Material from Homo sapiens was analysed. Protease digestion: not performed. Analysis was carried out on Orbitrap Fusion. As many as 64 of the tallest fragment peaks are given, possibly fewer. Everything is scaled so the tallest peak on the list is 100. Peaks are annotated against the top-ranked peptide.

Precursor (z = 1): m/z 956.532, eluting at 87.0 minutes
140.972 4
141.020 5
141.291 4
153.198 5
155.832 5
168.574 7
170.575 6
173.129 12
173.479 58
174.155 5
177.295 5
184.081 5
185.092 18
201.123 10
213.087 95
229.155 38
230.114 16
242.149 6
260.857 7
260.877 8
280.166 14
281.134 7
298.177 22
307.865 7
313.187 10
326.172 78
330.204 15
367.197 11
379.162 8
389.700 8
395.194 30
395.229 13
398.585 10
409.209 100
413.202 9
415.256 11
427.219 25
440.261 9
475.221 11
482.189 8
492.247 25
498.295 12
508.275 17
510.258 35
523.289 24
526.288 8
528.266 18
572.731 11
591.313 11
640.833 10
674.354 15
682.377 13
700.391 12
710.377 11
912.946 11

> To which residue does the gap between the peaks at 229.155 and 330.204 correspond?
A residue mass of 101.048, that of threonine (T), matches the observed gap of 101.049.

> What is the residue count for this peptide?
9 residues.

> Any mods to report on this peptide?
Negative.

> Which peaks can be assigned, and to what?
[(229.155, "y2"), (330.204, "y3"), (201.123, "b2"), (298.177, "b3"), (413.202, "b4"), (526.288, "b5"), (395.194, "b4-18"), (508.275, "b5-18"), (710.377, "b7-18"), (173.129, "a2"), (498.295, "a5")]

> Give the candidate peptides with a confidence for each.
SLPDLTTPL, probable